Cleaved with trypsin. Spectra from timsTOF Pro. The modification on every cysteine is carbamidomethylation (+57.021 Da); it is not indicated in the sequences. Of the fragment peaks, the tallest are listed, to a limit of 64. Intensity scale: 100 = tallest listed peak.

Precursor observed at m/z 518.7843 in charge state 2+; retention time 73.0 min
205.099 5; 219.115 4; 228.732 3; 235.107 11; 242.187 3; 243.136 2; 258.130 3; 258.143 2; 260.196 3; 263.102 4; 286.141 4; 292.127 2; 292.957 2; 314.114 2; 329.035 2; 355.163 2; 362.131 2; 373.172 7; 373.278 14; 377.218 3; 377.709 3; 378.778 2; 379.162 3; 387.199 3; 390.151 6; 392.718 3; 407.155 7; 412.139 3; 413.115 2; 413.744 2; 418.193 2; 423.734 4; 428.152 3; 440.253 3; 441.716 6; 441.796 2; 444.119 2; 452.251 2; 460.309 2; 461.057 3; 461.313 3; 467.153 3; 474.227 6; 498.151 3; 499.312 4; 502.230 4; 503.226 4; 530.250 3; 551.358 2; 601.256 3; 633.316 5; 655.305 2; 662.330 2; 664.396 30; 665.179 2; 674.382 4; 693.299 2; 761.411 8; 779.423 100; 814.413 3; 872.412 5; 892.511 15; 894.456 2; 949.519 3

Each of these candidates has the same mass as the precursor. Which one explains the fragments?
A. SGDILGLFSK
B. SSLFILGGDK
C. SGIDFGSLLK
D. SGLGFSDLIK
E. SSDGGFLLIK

Answer: C
Matched b and y fragment ions: 4 for A, 1 for B, 9 for C, 6 for D and 3 for E.

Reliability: 99%
Explained peaks:
mz,ion
235.107,int DF-CO
258.143,b3+
260.196,y2+
263.102,int DF
292.127,int FGS
355.163,b4-H2O+
373.172,b4+
373.278,y3+
407.155,int DFGS
460.309,y4+
502.230,b5-H2O+
664.396,y6+
761.411,y7-H2O+
779.423,y7+
892.511,y8+
949.519,y9+